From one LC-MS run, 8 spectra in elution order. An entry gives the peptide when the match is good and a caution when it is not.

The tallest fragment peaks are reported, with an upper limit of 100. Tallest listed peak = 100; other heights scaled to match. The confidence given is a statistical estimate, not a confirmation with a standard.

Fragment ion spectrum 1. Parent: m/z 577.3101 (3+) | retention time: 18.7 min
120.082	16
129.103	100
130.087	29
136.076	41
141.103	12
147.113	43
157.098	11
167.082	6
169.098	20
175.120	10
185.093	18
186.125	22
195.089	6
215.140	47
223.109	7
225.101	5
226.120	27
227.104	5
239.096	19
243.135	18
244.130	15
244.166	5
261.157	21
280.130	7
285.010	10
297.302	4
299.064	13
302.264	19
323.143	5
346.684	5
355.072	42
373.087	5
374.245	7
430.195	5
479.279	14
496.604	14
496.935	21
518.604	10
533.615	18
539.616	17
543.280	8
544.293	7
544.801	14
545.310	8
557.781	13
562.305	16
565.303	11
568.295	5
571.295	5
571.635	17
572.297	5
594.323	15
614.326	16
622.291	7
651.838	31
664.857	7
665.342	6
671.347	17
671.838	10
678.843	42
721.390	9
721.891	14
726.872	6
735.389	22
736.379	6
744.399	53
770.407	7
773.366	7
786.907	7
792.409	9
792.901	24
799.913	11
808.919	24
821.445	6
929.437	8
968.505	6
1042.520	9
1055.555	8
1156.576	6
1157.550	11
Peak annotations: {"129.103": "y1-H2O", "130.087": "y1-NH3", "147.113": "y1", "215.140": "a2", "243.135": "b2", "244.130": "y2-NH3", "261.157": "y2", "374.245": "y3", "430.195": "EK(+57.02)D internal", "479.279": "y8(2+)", "496.604": "y12(3+)", "496.935": "y12(3+) M+1", "539.616": "y13(3+)", "543.280": "b4", "571.635": "parent-NH3(3+)", "594.323": "y10(2+)", "614.326": "b10(2+)", "651.838": "y11(2+)", "678.843": "b11(2+)", "726.872": "b12-NH3(2+)", "735.389": "b12(2+)", "744.399": "y12(2+)", "773.366": "b6", "792.409": "b13(2+)", "799.913": "y13-H2O(2+)", "808.919": "y13(2+)"}
Match: LEK(+57.02)DTEGLRQELNK
Match confidence: 0.75
Lower-ranked matches: another sequence or form (confidence 0.25)
Observed mass: 1728.908 Da

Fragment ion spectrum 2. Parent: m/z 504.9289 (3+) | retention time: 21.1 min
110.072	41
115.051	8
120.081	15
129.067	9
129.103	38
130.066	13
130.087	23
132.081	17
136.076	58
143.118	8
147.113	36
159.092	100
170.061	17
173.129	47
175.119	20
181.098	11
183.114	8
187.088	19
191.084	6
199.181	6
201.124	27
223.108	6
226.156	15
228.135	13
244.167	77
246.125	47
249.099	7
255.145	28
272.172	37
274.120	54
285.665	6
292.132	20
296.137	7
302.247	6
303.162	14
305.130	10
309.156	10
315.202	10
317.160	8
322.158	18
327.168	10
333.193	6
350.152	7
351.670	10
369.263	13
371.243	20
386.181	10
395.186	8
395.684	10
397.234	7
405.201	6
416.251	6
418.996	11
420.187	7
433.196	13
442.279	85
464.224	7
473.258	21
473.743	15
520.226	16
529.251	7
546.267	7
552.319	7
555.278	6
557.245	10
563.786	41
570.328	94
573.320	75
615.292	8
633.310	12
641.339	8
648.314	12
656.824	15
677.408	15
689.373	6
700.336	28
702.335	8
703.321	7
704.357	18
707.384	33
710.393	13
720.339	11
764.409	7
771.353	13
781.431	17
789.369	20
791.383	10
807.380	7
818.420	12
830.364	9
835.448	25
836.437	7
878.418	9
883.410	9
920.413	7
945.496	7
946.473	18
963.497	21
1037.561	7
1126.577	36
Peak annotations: {"110.072": "H immonium", "129.103": "y1-H2O", "130.087": "y1-NH3", "136.076": "Y immonium", "147.113": "y1", "159.092": "W immonium", "173.129": "a2", "183.114": "b2-H2O", "201.124": "b2", "226.156": "y2-H2O", "228.135": "y5-H2O(2+)", "244.167": "y2", "246.125": "SW-CO internal", "274.120": "SW internal", "285.665": "y6(2+)", "292.132": "YQ internal", "315.202": "y3", "322.158": "WY-CO internal", "327.168": "PGTA internal", "350.152": "WY internal", "416.251": "y4", "420.187": "YQQ internal", "473.258": "y9-H2O(2+)", "473.743": "y9-NH3(2+)", "552.319": "y6-H2O", "555.278": "y10-NH3(2+)", "557.245": "YQQH internal", "563.786": "y10(2+)", "570.328": "y6", "648.314": "y11-NH3(2+)", "656.824": "y11(2+)", "689.373": "y7-H2O", "700.336": "y12(2+)", "707.384": "y7", "789.369": "b6-NH3", "818.420": "y8-NH3", "835.448": "y8", "945.496": "y9-H2O", "946.473": "y9-NH3", "963.497": "y9", "1126.577": "y10"}
Match: ISWYQQHPGTAPK
Match confidence: 0.99
Lower-ranked matches: none
Explained intensity: 58% | Observed mass: 1511.765 Da | Peptide ends: one end was not made by the enzyme

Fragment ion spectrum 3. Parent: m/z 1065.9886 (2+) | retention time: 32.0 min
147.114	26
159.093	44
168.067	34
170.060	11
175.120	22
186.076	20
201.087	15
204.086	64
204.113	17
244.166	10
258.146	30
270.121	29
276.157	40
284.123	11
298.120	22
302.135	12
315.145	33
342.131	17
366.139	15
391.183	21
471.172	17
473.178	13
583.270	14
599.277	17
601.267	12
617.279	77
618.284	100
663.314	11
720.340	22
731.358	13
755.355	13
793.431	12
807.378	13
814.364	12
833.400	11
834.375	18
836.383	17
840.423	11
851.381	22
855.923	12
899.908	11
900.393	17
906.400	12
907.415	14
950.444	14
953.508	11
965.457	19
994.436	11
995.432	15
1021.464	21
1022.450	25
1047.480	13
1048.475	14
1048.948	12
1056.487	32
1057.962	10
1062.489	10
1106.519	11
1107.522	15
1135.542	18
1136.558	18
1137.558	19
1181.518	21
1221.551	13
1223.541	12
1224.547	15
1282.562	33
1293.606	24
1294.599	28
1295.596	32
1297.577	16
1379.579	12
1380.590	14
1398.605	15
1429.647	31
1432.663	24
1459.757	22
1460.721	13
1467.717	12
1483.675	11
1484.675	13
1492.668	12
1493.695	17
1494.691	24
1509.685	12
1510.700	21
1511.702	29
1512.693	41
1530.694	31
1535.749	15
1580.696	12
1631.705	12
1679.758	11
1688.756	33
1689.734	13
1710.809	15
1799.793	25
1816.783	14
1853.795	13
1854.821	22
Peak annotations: {"159.093": "W immonium", "270.121": "y2", "298.120": "b2-NH3", "315.145": "b2", "583.270": "b5-H2O", "601.267": "b5", "720.340": "y6", "807.378": "y14-H2O(2+)", "836.383": "y15-NH3(2+)", "851.381": "y7", "899.908": "y16-H2O(2+)", "900.393": "y16-NH3(2+)", "950.444": "b8", "1181.518": "b10", "1282.562": "y11", "1429.647": "y12", "1512.693": "y13-H2O", "1530.694": "y13", "1631.705": "y14", "1688.756": "y15", "1799.793": "y16-NH3", "1816.783": "y16"}
Match: WQQGTTFTC(+57.02)AVMHEALHN
Match confidence: 0.99
Lower-ranked matches: none
Explained intensity: 25% | Observed mass: 2129.963 Da | Peptide ends: one end was not made by the enzyme

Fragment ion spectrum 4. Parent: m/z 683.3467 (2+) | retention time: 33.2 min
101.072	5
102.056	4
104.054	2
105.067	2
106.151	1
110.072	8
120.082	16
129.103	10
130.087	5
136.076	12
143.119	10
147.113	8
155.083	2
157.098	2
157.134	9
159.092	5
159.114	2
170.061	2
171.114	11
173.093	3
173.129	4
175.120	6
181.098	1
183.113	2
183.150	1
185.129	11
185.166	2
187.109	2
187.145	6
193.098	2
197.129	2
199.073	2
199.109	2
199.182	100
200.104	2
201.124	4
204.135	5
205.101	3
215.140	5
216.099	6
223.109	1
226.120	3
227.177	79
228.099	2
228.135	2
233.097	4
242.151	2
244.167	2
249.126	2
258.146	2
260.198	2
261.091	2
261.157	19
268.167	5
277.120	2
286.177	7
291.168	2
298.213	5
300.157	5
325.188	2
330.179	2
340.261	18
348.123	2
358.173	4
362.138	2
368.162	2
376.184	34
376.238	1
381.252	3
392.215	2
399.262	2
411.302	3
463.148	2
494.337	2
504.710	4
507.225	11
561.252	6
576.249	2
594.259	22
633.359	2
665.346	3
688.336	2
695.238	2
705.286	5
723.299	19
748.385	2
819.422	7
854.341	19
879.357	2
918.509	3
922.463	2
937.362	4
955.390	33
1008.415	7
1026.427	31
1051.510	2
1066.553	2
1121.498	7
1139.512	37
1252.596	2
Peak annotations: {"102.056": "E immonium", "104.054": "M immonium", "129.103": "y1-H2O", "130.087": "y1-NH3", "147.113": "y1", "155.083": "AT-H2O internal", "157.134": "LA-CO internal", "173.093": "AT internal", "185.129": "LA internal", "187.109": "y2-NH3", "199.182": "a2", "204.135": "y2", "205.101": "TM-CO internal", "227.177": "b2", "233.097": "TM internal", "261.091": "ME internal", "261.157": "y3", "268.167": "LAT-H2O internal", "286.177": "LAT internal", "298.213": "ILA internal", "340.261": "b3", "348.123": "MES internal", "358.173": "y4-H2O", "362.138": "TME internal", "376.184": "y4", "399.262": "ILAT internal", "411.302": "b4", "463.148": "ESMN(+0.98) internal", "494.337": "b5-H2O", "504.710": "y10-H2O(2+)", "507.225": "y5", "561.252": "y11-H2O(2+)", "576.249": "y6-H2O", "594.259": "y6", "705.286": "y7-H2O", "723.299": "y7", "854.341": "y8", "955.390": "y9", "1008.415": "y10-H2O", "1026.427": "y10", "1121.498": "y11-H2O", "1139.512": "y11", "1252.596": "y12"}
Match: LILATMESMN(+0.98)GGK
Match confidence: 0.99
Lower-ranked matches: none
Explained intensity: 74% | Organism: Equus caballus | Observed mass: 1364.679 Da

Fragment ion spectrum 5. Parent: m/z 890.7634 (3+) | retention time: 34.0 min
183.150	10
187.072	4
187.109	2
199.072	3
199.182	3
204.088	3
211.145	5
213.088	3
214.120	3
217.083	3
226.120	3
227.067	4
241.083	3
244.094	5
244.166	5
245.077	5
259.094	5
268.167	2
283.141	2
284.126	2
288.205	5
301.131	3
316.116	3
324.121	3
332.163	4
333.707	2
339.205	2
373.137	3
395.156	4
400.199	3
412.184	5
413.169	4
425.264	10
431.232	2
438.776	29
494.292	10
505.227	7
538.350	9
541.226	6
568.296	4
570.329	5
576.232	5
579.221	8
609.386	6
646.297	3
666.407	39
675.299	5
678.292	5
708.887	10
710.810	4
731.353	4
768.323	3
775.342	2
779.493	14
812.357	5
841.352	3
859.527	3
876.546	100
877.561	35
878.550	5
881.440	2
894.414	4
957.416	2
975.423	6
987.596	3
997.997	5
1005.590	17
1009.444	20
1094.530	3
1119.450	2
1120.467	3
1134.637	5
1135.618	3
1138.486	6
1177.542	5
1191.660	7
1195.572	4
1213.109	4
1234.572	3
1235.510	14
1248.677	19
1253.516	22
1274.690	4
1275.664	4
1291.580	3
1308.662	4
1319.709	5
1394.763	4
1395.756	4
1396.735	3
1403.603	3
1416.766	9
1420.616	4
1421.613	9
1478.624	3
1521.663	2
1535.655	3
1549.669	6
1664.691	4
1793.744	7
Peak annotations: {"183.150": "PL-CO internal", "187.072": "GE internal", "211.145": "PL internal", "213.088": "DP internal", "217.083": "a2", "226.120": "PAG internal", "227.067": "b2-H2O", "241.083": "EE-H2O internal", "244.094": "GGE internal", "245.077": "b2", "259.094": "EE internal", "268.167": "PLG internal", "283.141": "PAGG internal", "284.126": "DPA internal", "288.205": "y2", "301.131": "HY internal", "316.116": "GEE internal", "324.121": "b3-H2O", "332.163": "PAY internal", "333.707": "y6(2+)", "339.205": "PLGA internal", "373.137": "GGEE internal", "395.156": "b4-H2O", "400.199": "YVH internal", "412.184": "PAGGE internal", "413.169": "b4", "425.264": "y3", "431.232": "PAYV internal", "438.776": "y8(2+)", "494.292": "y9-H2O(2+)", "538.350": "y4", "541.226": "PAGGEE internal", "576.232": "b5", "579.221": "HYYD internal", "609.386": "y5", "666.407": "y6", "675.299": "b6", "708.887": "y14(2+)", "731.353": "PAYVHY internal", "768.323": "b14(2+)", "779.493": "y7", "812.357": "b7", "859.527": "y8-NH3", "876.546": "y8", "957.416": "b8-H2O", "975.423": "b8", "997.997": "y18(2+)", "1005.590": "y9", "1120.467": "b9-H2O", "1134.637": "y10", "1138.486": "b9", "1191.660": "y11", "1213.109": "y22(2+)", "1235.510": "b10-H2O", "1248.677": "y12", "1253.516": "b10", "1319.709": "y13", "1403.603": "b12-H2O", "1416.766": "y14", "1421.613": "b12", "1478.624": "b13", "1535.655": "b14", "1664.691": "b15", "1793.744": "b16"}
Match: EDPAYVHYYDPAGGEEPLGAIHLR with an M+1 precursor
Match confidence: 0.99
Lower-ranked matches: none
Explained intensity: 75% | Organism: Equus caballus | Observed mass: 2669.268 Da (M+1 peak)

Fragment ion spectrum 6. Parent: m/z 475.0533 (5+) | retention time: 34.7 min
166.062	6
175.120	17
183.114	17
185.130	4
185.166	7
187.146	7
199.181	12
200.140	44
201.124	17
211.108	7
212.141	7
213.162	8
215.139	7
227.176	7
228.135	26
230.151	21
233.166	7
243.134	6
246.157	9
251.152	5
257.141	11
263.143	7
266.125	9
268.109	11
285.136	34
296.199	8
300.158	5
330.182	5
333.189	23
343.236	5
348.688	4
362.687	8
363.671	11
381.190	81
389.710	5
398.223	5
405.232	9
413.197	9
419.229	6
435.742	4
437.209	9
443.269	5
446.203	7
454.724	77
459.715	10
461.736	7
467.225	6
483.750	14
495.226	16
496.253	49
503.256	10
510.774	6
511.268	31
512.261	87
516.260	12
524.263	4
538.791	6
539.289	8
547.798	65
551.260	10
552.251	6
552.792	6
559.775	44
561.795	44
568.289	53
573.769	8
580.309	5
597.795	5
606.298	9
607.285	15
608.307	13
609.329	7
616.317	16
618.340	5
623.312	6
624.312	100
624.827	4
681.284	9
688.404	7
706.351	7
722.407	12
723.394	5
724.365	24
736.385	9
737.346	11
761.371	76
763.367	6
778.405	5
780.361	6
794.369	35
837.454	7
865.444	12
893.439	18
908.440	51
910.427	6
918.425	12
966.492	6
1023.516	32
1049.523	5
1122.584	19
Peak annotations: {"175.120": "y1", "185.166": "VI-CO internal", "200.140": "IN-CO internal", "212.141": "b2-H2O", "213.162": "VI internal", "215.139": "LE-CO internal", "228.135": "IN internal", "230.151": "b2", "243.134": "LE internal", "246.157": "y2", "251.152": "HL internal", "257.141": "FH-CO internal", "266.125": "HQ internal", "285.136": "FH internal", "300.158": "LEG internal", "333.189": "y3", "343.236": "b3", "362.687": "b6(2+)", "381.190": "y6(2+)", "398.223": "IFH internal", "413.197": "FHQ internal", "419.229": "b7(2+)", "454.724": "y7(2+)", "483.750": "b8(2+)", "496.253": "y4", "503.256": "b9-H2O(2+)", "511.268": "y8(2+)", "512.261": "b9(2+)", "552.792": "b10-H2O(2+)", "559.775": "y9-NH3(2+)", "561.795": "b10(2+)", "568.289": "y9(2+)", "606.298": "y5-H2O", "607.285": "y5-NH3", "609.329": "b11-H2O(2+)", "616.317": "y10-NH3(2+)", "618.340": "b11(2+)", "624.312": "y5", "624.827": "y10(2+)", "706.351": "b6-H2O", "723.394": "b13-NH3(2+)", "724.365": "b6", "761.371": "y6", "837.454": "b7", "908.440": "y7", "966.492": "b8", "1023.516": "b9", "1122.584": "b10"}
Match: TKLEDHLEGVINIFHQYSAR with an M+1 precursor
Match confidence: 0.99
Lower-ranked matches: none
Explained intensity: 69% | Organism: Equus caballus | Observed mass: 2370.230 Da (M+1 peak)

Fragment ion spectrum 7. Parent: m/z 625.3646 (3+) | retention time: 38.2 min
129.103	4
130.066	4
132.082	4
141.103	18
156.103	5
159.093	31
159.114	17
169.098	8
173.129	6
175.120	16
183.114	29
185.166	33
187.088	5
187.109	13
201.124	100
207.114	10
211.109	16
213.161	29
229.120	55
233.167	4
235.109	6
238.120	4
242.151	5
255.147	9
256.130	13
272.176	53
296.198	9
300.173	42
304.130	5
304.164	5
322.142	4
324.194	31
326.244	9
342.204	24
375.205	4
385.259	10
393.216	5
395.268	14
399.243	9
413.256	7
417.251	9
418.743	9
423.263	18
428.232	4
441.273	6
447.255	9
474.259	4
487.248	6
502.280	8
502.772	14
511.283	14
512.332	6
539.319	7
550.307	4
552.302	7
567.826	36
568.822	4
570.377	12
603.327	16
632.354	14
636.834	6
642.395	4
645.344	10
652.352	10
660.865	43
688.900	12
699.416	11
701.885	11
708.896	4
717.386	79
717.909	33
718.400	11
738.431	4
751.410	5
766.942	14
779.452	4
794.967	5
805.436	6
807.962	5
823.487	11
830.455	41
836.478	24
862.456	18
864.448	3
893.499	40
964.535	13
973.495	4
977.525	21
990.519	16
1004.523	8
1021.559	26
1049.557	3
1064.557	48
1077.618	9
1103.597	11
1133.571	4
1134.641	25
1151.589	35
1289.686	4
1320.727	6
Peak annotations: {"159.093": "W immonium", "175.120": "y1", "185.166": "VL-CO internal", "201.124": "a2", "211.109": "b2-H2O", "213.161": "VL internal", "229.120": "b2", "242.151": "LQ internal", "255.147": "y2-NH3", "272.176": "y2", "300.173": "LW internal", "324.194": "b3-H2O", "326.244": "LVL internal", "342.204": "b3", "385.259": "y3", "399.243": "VLW internal", "413.256": "LWL internal", "418.743": "y6(2+)", "423.263": "b4-H2O", "428.232": "WLQ internal", "441.273": "b4", "447.255": "y7(2+)", "502.280": "y8-H2O(2+)", "502.772": "y8-NH3(2+)", "511.283": "y8(2+)", "567.826": "y9(2+)", "570.377": "y4", "652.352": "y10-NH3(2+)", "660.865": "y10(2+)", "699.416": "y5", "708.896": "y11-NH3(2+)", "766.942": "y12(2+)", "823.487": "y13(2+)", "836.478": "y6", "893.499": "y7", "1004.523": "y8-NH3", "1021.559": "y8", "1134.641": "y9", "1320.727": "y10"}
Match: EVLVLWLQGHEK(+57.02)LPR
Match confidence: 0.75
Lower-ranked matches: another sequence or form (confidence 0.25)
Observed mass: 1873.072 Da

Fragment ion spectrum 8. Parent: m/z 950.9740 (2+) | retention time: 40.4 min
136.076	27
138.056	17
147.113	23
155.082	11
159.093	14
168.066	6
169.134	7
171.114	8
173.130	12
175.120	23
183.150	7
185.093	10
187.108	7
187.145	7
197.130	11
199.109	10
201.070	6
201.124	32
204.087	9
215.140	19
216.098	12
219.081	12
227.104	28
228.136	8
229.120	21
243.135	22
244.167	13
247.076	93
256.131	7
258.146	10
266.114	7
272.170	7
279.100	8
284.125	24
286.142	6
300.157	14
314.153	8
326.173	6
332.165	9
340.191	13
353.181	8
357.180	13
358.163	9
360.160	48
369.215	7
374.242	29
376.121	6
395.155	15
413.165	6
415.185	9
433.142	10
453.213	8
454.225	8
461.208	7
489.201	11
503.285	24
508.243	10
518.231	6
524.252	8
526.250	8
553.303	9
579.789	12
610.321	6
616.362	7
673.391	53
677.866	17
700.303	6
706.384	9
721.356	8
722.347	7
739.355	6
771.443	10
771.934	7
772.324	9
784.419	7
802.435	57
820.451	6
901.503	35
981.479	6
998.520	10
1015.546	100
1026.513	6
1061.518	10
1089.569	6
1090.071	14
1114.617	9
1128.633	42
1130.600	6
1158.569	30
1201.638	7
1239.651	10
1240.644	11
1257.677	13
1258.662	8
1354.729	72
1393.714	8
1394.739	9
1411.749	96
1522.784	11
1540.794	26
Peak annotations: {"147.113": "y1", "155.082": "GP internal", "171.114": "GL internal", "199.109": "PE-CO internal", "201.124": "DI-CO internal", "215.140": "IE-CO internal", "219.081": "a2", "227.104": "PE internal", "228.136": "IN internal", "229.120": "DI internal", "243.135": "IE internal", "247.076": "b2", "266.114": "EGP-H2O internal", "284.125": "EGP internal", "286.142": "VEG internal", "300.157": "IEG internal", "332.165": "a3", "340.191": "PEI internal", "357.180": "EIN internal", "358.163": "DIE internal", "360.160": "b3", "374.242": "y4", "415.185": "DIEG internal", "461.208": "a4", "489.201": "b4", "503.285": "y5", "553.303": "PEINV internal", "673.391": "y7", "677.866": "y13(2+)", "706.384": "y14(2+)", "772.324": "b7", "784.419": "y8-H2O", "802.435": "y8", "901.503": "y9", "998.520": "y10-NH3", "1015.546": "y10", "1128.633": "y11", "1240.644": "y12-NH3", "1257.677": "y12", "1354.729": "y13", "1411.749": "y14", "1522.784": "y15-H2O", "1540.794": "y15"}
Match: MDIEGPEINVEGLEGGLK with an M+1 precursor
Match confidence: 0.99
Lower-ranked matches: none
Explained intensity: 67% | Organism: Equus caballus | Observed mass: 1899.933 Da (M+1 peak)

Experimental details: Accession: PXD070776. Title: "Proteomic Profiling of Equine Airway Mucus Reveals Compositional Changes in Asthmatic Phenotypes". Species: Equus caballus. Alcian Blue precipitation of mucus from cell-free BALF, resolubilisation, dialysis, FASP with Lys-C/trypsin digestion, C18 StageTip desalting; nano-LC (PepMap C18, 50 cm) on Q Exactive HF, data-dependent top-15, label-free quantification. Recorded for this sample: material: airway mucus from bronchoalveolar lavage fluid; extract: Alcian Blue precipitated mucus pellet, FASP tryptic digest. Cleaved with trypsin. Note that the data were acquired on Q Exactive HF with HCD fragmentation.